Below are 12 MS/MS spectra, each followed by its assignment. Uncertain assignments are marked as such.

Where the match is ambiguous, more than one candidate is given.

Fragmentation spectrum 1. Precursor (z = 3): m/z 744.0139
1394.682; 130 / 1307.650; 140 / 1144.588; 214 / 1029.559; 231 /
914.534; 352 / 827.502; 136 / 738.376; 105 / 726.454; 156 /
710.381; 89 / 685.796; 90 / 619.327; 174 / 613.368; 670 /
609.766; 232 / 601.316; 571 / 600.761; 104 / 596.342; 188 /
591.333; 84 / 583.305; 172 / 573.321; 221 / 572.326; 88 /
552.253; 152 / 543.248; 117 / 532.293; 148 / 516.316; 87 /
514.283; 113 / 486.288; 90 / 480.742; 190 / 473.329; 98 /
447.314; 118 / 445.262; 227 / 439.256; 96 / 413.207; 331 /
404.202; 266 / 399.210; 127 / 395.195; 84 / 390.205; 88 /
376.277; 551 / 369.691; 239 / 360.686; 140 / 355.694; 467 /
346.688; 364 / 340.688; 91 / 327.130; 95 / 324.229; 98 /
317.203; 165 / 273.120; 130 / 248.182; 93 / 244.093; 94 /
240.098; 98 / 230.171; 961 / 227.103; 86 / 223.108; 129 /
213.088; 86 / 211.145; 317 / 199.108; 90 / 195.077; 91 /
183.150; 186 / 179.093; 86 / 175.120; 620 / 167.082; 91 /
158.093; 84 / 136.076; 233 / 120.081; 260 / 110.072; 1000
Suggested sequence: [+229.1629]-SQSS[+79.9663]HSYDDSTLPLIDR, probability 0.75 or [+229.1629]-SQSSHS[+79.9663]YDDSTLPLIDR, probability 0.15 or [+229.1629]-SQS[+79.9663]SHSYDDSTLPLIDR, probability 0.10
Too few site-determining ions to place the modification firmly.
Taxon: Mus musculus
Fragment annotation (best match): immonium H 110.072 | cleaved tag 230.171 | y5 613.368 | y1 175.120 | b4-H3PO4 601.316 | y8 914.534 | b6-H3PO4(2+) 413.207 | LP internal 211.145 | b5-H3PO4(2+) 369.691 | immonium Y 136.076 | b9-H3PO4(2+) 609.766 | y9 1029.559 | b2 445.262 | y10 1144.588 | y5-NH3 596.342 | LP-CO internal 183.150 | b1 317.203 | y6 726.454 | b8-H3PO4(2+) 552.253 | b3 532.293 | y11 1307.650 | y7 827.502 | y12 1394.682 | y2-NH3 273.120 | b3-H2O 514.283 | b5-H3PO4 738.376 | LPL internal 324.229 | PLID internal 439.256 | y4 516.316 | y1-NH3 158.093

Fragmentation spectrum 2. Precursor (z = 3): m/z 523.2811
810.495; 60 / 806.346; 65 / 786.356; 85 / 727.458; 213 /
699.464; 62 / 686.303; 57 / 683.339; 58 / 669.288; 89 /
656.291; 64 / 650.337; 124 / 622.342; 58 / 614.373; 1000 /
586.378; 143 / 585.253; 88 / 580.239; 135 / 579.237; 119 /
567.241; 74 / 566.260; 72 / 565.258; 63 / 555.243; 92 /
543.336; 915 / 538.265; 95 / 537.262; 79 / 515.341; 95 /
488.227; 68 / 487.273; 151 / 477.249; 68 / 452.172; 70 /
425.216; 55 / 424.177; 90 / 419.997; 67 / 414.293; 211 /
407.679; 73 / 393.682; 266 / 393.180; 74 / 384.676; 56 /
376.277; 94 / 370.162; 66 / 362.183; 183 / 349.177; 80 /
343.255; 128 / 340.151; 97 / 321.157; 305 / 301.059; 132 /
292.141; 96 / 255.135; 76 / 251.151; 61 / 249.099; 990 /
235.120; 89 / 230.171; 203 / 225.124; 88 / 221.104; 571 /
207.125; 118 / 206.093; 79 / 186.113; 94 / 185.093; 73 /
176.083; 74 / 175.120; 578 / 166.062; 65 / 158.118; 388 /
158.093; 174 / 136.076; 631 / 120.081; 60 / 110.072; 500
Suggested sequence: [+229.1629]-AIEALTRS[+79.9663]ELR, probability 0.70 or [+229.1629]-AIEALT[+79.9663]RSELR, probability 0.10
Too few site-determining ions to place the modification firmly.
Fragment annotation (best match): b4 614.373 | b3 543.336 | y1 175.120 | b5 727.458 | b2 414.293 | cleaved tag 230.171 | y1-NH3 158.093 | a4 586.378 | a3 515.341 | a5 699.464 | b6-H2O 810.495

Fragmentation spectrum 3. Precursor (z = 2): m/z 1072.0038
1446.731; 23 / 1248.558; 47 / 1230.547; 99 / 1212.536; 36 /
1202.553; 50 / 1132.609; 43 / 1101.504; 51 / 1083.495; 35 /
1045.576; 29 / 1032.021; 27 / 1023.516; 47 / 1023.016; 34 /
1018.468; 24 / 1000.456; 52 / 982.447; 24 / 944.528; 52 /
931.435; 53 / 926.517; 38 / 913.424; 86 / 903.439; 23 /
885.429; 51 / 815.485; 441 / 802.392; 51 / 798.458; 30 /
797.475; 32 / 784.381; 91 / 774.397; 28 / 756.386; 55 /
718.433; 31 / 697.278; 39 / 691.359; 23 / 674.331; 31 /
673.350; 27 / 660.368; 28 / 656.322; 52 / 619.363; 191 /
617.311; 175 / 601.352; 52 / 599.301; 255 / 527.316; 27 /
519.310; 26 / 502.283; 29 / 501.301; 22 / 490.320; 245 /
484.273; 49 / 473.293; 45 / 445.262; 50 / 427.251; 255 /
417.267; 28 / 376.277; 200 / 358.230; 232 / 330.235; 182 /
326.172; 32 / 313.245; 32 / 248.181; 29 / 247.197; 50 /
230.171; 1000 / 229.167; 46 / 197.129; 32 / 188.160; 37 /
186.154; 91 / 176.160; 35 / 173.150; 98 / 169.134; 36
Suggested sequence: [+229.1629]-QSGDGQES[+79.9663]TEPVENK[+229.1629], probability 0.65 or [+229.1629]-QS[+79.9663]GDGQESTEPVENK[+229.1629], probability 0.20 or [+229.1629]-QSGDGQEST[+79.9663]EPVENK[+229.1629], probability 0.10
Too few site-determining ions to place the modification firmly.
Taxon: Mus musculus
Fragment annotation (best match): cleaved tag 230.171 | y5 815.485 | b4-H2O 599.301 | b2-H2O 427.251 | y2 490.320 | b1 358.230 | y1 376.277 | y3 619.363 | a1 330.235 | b4 617.311 | b10-H3PO4 1230.547 | b6-H2O 784.381 | b7-H2O 913.424 | b7 931.435 | y6 944.528 | b8-H3PO4 1000.456 | y3-H2O 601.352 | b5-H2O 656.322 | b9-H3PO4 1101.504 | b6 802.392 | b2 445.262 | b3-H2O 484.273 | precursor-H3PO4(2+) iso1 1023.516 | y2-NH3 473.293 | y6-H2O 926.517 | PV-CO internal 169.134 | precursor-H3PO4(2+) 1023.016 | y5-H2O 797.475 | PV internal 197.129 | EPV internal 326.172 | b5 674.331 | y4 718.433 | y5-NH3 798.458 | b3 502.283 | y7 1045.576 | a6 774.397 | a2 417.267 | a7 903.439

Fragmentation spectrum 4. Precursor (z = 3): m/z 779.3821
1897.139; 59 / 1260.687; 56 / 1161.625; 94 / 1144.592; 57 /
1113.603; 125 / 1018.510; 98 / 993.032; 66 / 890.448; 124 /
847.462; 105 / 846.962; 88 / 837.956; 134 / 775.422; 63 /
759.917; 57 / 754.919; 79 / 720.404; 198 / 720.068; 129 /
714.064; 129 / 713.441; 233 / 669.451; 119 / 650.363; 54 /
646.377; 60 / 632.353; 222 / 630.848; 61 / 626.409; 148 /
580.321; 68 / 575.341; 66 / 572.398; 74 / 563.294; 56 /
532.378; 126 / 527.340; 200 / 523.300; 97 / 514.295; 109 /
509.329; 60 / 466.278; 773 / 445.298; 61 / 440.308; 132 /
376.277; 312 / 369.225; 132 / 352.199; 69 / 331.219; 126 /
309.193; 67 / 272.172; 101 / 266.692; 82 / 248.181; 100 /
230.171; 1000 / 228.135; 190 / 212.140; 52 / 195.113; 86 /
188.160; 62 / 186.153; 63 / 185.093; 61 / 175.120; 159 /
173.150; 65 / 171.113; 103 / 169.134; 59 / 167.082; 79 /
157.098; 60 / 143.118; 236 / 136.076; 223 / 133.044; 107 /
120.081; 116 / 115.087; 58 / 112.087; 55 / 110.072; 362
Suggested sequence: [+229.1629]-PLSVSPSTDGLRS[+79.9663]PS[+79.9663]PPPR, probability 0.98
Modified residues: a TMT 6/10/11-plex tag on the N-terminus, phosphorylation on S13 and phosphorylation on S15
Chemical formula: C92[13C]4H161N26[15N]O36P2
Calculated mass: 2335.1177 Da
Explained intensity: 43%
Stretches of unproven order: P1-L2, P6-D9, G10-R12, S13-S15
Fragment annotation: cleaved tag 230.171 | y4 466.278 | b5 713.441 | y6-H3PO4 632.353 | b3 527.340 | b12(2+) 720.404 | y1 175.120 | b4 626.409 | y3 369.225 | b2 440.308 | b9 1113.603 | y2 272.172 | b13-H3PO4(2+) 754.919 | y3-NH3 352.199 | b3-H2O 509.329 | immonium R-NH3 112.087

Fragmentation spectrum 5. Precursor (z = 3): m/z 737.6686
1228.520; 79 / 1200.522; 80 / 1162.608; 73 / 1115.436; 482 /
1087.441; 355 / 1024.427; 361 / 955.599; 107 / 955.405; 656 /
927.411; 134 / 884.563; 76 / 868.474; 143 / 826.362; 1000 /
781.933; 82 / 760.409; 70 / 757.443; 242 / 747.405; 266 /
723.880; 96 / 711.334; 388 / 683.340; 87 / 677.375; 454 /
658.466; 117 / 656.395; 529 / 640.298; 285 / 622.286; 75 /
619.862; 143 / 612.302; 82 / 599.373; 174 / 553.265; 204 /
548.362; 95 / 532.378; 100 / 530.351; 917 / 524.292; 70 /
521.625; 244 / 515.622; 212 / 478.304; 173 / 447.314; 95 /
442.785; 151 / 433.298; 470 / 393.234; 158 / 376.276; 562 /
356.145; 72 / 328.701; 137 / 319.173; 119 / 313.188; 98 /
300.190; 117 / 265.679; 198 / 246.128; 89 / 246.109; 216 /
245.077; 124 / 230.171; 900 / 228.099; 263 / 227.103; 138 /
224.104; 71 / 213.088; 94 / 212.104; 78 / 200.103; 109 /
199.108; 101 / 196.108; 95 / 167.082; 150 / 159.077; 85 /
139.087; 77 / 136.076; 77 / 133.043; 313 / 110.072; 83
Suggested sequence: [+229.1629]-YC[+57.0215]SADEC[+57.0215]LQTGS[+79.9663]PGK[+229.1629], probability 0.99
Modified residues: a TMT 6/10/11-plex tag on the N-terminus, carbamidomethylation on C2, carbamidomethylation on C7, phosphorylation on S12 and a TMT 6/10/11-plex tag on K15
Chemical formula: C83[13C]8H146N21[15N]2O34PS2
Calculated mass: 2209.9791 Da
Explained intensity: 64%
Taxon: Mus musculus
Stretches of unproven order: Q9-S12
Fragment annotation: b5 826.362 | y3 530.351 | cleaved tag 230.171 | b6 955.405 | y1 376.276 | y5-H3PO4 656.395 | b7 1115.436 | y2 433.298 | b4 711.334 | a7 1087.441 | immonium C(cam) 133.043 | b3 640.298 | y6-H3PO4 757.443 | b2 553.265 | y3(2+) 265.679 | y4-H3PO4 599.373 | b1 393.234 | y5-H3PO4(2+) 328.701 | a6 927.411 | DE internal 245.077 | y4-H3PO4(2+) 300.190 | a4 683.340 | SA internal 159.077 | a3 612.302 | a8 1200.522 | b8 1228.520 | immonium Y 136.076 | b3-H2O 622.286

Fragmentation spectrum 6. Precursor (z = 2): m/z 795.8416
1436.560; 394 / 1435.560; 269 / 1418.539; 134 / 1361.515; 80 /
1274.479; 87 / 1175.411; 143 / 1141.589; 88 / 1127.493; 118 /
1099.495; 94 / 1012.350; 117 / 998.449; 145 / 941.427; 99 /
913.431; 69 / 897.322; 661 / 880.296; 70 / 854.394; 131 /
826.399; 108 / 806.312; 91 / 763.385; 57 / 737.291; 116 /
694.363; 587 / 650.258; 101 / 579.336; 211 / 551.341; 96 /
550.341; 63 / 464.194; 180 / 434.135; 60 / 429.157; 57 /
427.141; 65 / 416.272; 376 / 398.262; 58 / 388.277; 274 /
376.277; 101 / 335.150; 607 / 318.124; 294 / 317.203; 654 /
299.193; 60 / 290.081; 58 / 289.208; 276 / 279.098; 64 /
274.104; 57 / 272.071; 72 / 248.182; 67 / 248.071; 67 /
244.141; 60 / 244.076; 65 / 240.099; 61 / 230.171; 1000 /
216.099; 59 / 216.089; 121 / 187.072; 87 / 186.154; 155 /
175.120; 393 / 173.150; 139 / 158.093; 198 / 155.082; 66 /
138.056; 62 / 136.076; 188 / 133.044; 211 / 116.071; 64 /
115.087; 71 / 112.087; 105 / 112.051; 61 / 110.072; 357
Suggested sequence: not identified

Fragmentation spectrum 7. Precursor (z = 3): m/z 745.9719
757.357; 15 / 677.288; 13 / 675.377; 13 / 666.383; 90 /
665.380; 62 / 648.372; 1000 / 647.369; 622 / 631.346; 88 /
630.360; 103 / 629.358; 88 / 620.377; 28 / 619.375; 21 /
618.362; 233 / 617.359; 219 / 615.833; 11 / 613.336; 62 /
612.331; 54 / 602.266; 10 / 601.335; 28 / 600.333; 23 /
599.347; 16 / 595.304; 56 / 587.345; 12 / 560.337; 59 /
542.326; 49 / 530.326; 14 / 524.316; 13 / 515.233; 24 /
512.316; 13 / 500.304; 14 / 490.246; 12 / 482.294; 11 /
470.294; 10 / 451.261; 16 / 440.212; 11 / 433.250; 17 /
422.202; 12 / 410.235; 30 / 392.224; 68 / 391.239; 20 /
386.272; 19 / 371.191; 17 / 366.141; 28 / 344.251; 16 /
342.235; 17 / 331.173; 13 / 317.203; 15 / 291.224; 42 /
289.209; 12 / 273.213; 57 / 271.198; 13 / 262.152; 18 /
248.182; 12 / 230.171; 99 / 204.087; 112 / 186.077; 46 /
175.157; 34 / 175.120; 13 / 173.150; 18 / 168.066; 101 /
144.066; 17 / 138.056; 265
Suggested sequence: none found

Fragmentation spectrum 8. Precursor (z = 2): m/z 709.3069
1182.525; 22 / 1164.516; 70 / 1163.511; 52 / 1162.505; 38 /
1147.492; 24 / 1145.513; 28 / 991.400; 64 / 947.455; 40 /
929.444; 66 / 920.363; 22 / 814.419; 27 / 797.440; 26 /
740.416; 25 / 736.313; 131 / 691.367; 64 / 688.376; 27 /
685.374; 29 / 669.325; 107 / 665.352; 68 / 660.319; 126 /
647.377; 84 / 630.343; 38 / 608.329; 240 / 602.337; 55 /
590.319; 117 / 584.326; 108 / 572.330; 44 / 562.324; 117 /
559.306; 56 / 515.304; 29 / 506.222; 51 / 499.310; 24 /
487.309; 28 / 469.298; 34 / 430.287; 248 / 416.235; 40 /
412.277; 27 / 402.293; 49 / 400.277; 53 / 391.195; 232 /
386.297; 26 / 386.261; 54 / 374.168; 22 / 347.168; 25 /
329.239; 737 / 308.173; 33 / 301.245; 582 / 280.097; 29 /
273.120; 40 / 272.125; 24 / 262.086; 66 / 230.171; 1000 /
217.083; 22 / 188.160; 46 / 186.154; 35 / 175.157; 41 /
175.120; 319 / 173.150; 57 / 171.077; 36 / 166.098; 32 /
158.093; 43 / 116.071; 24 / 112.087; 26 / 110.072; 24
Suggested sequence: [+229.1629]-VAS[+79.9663]DTEDTDR, probability 0.75 or [+229.1629]-VASDT[+79.9663]EDTDR, probability 0.25
Too few site-determining ions to place the modification firmly.
Taxon: Mus musculus
Fragment annotation (best match): cleaved tag 230.171 | b1 329.239 | a1 301.245 | y1 175.120 | y3 391.195 | y6 736.313 | precursor-H3PO4(2+) 660.319 | b4-H3PO4 584.326 | b7-H3PO4 929.444 | y9-H3PO4 991.400 | b2 400.277 | y4 506.222 | y1-NH3 158.093 | y2-NH3 273.120 | b3-H3PO4 469.298 | b5-H3PO4 685.374 | b9-H3PO4 1145.513 | b6-H3PO4 814.419 | immonium R-NH3 112.087 | y8-H3PO4 920.363 | y3-NH3 374.168 | DT internal 217.083

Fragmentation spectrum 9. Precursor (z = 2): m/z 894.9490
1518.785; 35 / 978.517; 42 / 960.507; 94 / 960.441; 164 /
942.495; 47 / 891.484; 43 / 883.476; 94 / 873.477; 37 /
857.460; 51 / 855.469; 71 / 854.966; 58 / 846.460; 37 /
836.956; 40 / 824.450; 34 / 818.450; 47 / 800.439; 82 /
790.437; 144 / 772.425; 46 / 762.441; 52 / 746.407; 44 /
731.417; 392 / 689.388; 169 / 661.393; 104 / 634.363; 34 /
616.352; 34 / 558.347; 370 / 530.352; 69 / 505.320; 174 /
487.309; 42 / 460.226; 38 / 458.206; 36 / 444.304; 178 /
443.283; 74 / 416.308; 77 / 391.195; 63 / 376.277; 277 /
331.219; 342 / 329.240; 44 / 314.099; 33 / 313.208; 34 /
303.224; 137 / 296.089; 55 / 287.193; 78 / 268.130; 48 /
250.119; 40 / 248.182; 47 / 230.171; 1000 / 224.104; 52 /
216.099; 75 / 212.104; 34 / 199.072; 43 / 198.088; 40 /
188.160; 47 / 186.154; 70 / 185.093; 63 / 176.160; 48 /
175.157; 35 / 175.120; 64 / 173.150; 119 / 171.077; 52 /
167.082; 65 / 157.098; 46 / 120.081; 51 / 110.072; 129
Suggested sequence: [+229.1629]-TLNMTTS[+79.9663]PEEK[+229.1629], probability 0.95
Modified residues: a TMT 6/10/11-plex tag on the N-terminus, phosphorylation on S7 and a TMT 6/10/11-plex tag on K11
Chemical formula: C67[13C]8H128N15[15N]2O28PS
Calculated mass: 1787.8782 Da
Explained intensity: 63%
Taxon: Mus musculus
Stretches of unproven order: none
Fragment annotation: cleaved tag 230.171 | y4 731.417 | b3 558.347 | b1 331.219 | y1 376.277 | b2 444.304 | y2 505.320 | b4 689.388 | b5 790.437 | a1 303.224 | a4 661.393 | b7-H3PO4 960.507 | y5-H3PO4 800.439 | a2 416.308 | a3 530.352 | a5 762.441 | b5-H2O 772.425 | b6 891.484 | y2-H2O 487.309 | LNMT internal 460.226 | b6-H2O 873.477 | y3-H2O 616.352 | y3 634.363

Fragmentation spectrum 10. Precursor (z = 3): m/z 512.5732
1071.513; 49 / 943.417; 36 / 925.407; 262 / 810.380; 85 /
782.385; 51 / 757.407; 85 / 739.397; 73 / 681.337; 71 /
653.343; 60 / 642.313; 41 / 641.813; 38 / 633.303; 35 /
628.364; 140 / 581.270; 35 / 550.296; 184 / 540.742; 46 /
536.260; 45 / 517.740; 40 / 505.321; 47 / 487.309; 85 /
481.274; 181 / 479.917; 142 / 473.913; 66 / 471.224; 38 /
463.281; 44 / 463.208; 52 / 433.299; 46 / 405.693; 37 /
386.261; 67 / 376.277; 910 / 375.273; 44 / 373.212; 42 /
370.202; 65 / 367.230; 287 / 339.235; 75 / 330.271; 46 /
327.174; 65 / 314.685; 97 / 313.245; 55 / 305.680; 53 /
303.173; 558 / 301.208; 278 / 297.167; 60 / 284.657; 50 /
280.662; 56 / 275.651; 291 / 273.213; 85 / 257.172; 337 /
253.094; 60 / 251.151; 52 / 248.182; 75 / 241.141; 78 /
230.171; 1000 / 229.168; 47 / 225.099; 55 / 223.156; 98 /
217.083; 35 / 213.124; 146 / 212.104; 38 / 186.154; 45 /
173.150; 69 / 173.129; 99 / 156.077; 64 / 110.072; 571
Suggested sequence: [+229.1629]-HNS[+79.9663]MEDHK[+229.1629], probability 0.99
Modified residues: a TMT 6/10/11-plex tag on the N-terminus, phosphorylation on S3 and a TMT 6/10/11-plex tag on K8
Chemical formula: C55[13C]8H101N16[15N]2O22PS
Calculated mass: 1534.7005 Da
Explained intensity: 65%
Taxon: Mus musculus
Stretches of unproven order: S3-M4
Fragment annotation: cleaved tag 230.171 | y1 376.277 | immonium H 110.072 | y2(2+) 257.172 | b3-H3PO4(2+) 275.651 | b1 367.230 | b6-H3PO4 925.407 | b3-H3PO4 550.296 | b2 481.274 | precursor-H3PO4(3+) 479.917 | y3 628.364 | y3(2+) 314.685 | y4 757.407 | b5-H3PO4 810.380 | b2(2+) 241.141 | a1 339.235 | y4-H2O 739.397 | b4-H3PO4 681.337 | y4-H2O(2+) 370.202 | DH internal 253.094 | DH-CO internal 225.099 | y3-H2O(2+) 305.680 | b6-H3PO4(2+) 463.208 | y7-H3PO4 1071.513 | y7-H3PO4(2+) 536.260 | b5-H3PO4(2+) 405.693

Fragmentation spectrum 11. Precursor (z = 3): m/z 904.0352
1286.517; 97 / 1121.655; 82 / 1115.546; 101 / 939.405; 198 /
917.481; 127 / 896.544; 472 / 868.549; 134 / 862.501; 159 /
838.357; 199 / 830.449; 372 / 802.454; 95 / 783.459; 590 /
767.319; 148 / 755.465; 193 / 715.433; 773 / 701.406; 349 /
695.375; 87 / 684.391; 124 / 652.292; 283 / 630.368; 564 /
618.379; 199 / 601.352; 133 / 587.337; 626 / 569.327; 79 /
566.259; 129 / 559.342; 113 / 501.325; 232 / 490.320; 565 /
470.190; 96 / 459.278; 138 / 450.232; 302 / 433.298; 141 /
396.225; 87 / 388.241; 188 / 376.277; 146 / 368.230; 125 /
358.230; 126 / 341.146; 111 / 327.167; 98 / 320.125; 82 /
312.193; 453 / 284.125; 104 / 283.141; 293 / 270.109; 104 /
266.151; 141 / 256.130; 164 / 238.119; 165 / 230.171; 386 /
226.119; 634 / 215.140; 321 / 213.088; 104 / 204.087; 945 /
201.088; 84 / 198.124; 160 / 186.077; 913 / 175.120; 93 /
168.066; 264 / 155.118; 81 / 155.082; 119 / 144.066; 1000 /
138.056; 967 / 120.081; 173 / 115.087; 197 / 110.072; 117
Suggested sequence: [+229.1629]-SALEAESES[+79.9663]LDS[+79.9663]YTADSDSTSR, probability 0.80 or [+229.1629]-SALEAES[+79.9663]ESLDS[+79.9663]YTADSDSTSR, probability 0.05 or [+229.1629]-SALEAESES[+79.9663]LDSY[+79.9663]TADSDSTSR, probability 0.05
Too few site-determining ions to place the modification firmly.
Taxon: Mus musculus
Fragment annotation (best match): b4 630.368 | cleaved tag 230.171 | b6 830.449 | b5 701.406 | y4 450.232 | y6 652.292 | b3 501.325 | y8 838.357 | y9 939.405 | b2 388.241 | y7 767.319 | b7 917.481 | b9-H3PO4 1115.546 | y12-H3PO4 1286.517 | a6 802.454 | y1 175.120

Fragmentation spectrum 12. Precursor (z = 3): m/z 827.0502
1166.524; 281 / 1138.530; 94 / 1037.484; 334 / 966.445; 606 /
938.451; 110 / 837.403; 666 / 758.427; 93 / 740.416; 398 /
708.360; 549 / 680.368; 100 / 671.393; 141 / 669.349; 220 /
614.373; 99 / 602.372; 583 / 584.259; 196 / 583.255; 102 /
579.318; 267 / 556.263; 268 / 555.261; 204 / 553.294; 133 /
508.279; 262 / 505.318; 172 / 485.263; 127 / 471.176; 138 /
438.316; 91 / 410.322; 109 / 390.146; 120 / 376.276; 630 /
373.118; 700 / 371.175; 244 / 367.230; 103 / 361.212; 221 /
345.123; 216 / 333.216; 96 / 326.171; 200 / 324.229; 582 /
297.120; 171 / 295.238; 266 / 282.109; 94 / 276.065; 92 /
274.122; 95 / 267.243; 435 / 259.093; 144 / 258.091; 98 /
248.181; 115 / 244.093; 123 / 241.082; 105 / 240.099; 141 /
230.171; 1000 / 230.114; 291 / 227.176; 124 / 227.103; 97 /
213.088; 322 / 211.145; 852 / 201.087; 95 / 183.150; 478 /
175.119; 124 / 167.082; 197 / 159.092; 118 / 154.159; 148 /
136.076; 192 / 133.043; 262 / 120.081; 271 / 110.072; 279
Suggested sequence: [+229.1629]-MFAEEEAELTQDSS[+79.9663]PEK[+229.1629], probability 0.85 or [+229.1629]-MFAEEEAELTQDS[+79.9663]SPEK[+229.1629], probability 0.10
Too few site-determining ions to place the modification firmly.
Modified residues: a TMT 6/10/11-plex tag on the N-terminus, phosphorylation on S14 and a TMT 6/10/11-plex tag on K17
Chemical formula: C97[13C]8H166N21[15N]2O41PS
Calculated mass: 2478.1279 Da
Explained intensity: 40%
Taxon: Mus musculus
Stretches of unproven order: L9-S14
Fragment annotation (best match): cleaved tag 230.171 | b5 837.403 | y1 376.276 | b6 966.445 | y3 602.372 | b4 708.360 | b7 1037.484 | b8 1166.524 | immonium F 120.081 | b3 579.318 | b2 508.279 | b1 361.212 | y2 505.318 | y4-H3PO4 671.393 | a6 938.451 | a4 680.368 | a1 333.216 | a8 1138.530 | y5-H3PO4 758.427

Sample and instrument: Biological source: Mus musculus.